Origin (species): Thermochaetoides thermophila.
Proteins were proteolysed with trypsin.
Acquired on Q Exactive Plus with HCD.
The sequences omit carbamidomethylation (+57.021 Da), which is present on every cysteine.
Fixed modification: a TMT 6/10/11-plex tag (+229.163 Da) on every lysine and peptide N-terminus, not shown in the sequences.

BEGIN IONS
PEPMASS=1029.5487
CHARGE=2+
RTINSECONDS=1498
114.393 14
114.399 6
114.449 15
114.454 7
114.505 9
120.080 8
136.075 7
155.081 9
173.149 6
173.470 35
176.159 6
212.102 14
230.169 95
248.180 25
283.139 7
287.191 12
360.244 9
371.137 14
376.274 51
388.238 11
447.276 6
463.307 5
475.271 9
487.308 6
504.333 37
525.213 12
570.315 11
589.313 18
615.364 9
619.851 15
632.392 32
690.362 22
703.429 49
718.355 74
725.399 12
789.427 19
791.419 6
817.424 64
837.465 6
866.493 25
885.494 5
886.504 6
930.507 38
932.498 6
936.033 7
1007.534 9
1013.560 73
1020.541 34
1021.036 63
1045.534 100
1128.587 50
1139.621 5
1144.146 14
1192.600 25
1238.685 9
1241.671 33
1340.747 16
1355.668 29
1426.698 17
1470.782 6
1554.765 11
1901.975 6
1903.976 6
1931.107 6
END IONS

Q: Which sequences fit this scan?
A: GTSNEVIDFYAQQK
Conf.: 99%
Alternatives: nothing close

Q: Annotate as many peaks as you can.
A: 376.274 = y1, 504.333 = y2, 632.392 = y3, 703.429 = y4, 866.493 = y5, 1013.560 = y6, 1128.587 = y7, 1241.671 = y8, 1340.747 = y9, 287.191 = b1, 388.238 = b2, 475.271 = b3, 589.313 = b4, 718.355 = b5, 817.424 = b6, 930.507 = b7, 1045.534 = b8, 1192.600 = b9, 1355.668 = b10, 1426.698 = b11, 1554.765 = b12, 487.308 = y2-NH3, 615.364 = y3-NH3, 360.244 = a2, 447.276 = a3, 690.362 = a5, 789.427 = a6, 1020.541 = precursor-H2O++, 1021.036 = precursor-NH3++, 120.080 = immonium F, 136.075 = immonium Y, 230.169 = cleaved tag